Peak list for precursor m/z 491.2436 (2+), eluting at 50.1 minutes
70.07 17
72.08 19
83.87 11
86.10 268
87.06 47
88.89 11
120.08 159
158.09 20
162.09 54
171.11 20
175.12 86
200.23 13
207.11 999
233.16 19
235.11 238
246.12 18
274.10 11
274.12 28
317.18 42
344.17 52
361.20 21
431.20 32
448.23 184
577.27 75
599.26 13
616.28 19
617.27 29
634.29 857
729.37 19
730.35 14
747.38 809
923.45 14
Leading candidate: SFLGESWR
Confidence in the match: secure
PTMs: none; Theoretical neutral mass: 980.4716 Da; From protein: Formate acetyltransferase (pflB, A0AAE6IX37); Precursor neutral mass: 980.473 Da
Ions assigned: 86.10 = Imm-L/I; 120.08 = Imm-F; 158.09 = y1-17; 171.11 = internal LG; 175.12 = y1; 207.11 = a2; 235.11 = b2; 246.12 = internal SW-28; 274.10 = internal GES; 274.12 = internal SW; 344.17 = y2-17; 361.20 = y2; 431.20 = y3-17; 448.23 = y3; 577.27 = y4; 616.28 = y5-18; 617.27 = y5-17; 634.29 = y5; 729.37 = y6-18; 730.35 = y6-17; 747.38 = y6

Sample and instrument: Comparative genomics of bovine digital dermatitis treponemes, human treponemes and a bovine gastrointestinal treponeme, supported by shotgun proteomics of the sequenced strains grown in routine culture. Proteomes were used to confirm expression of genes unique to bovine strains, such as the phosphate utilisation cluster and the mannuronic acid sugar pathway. Sample details: organism: Treponema phagedenis; material: cell pellet. Protein digestion was performed with trypsin. Spectra were acquired on Q Exactive.